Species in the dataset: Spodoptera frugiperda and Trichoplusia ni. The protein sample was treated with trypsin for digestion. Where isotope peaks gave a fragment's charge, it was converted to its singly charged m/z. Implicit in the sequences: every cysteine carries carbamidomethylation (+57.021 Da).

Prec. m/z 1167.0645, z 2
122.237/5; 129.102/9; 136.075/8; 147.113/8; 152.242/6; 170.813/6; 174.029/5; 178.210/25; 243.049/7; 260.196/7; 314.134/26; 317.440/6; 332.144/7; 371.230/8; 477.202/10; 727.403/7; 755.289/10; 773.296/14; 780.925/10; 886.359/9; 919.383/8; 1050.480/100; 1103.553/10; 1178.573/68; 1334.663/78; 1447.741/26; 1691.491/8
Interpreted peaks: 147.113 y1 +K, 260.196 y2 +L, 1050.480 y9, 1178.573 y10 +K, 1334.663 y12 +GV, 1447.741 y13 +L, 780.925 y14 2+ +I, 332.144 b3 +ETT, 773.296 b6 +YYD, 129.102 y1-H2O, 371.230 y3-H2O, 314.134 b3-H2O, 477.202 b4-H2O, 755.289 b6-H2O, 136.075 immonium Y
Candidate: ETTYYDILGVKPTCTSDELK
Assignment confidence: good, 90%
Runners-up: none close
PTMs: only the fixed ones | Theoretical neutral mass: 2332.1144 Da | Precursor error: +0.0 ppm | Species: Trichoplusia ni | Residues whose order the peaks leave open: E1-T3, Y4-D6, G9-V10, P12-E18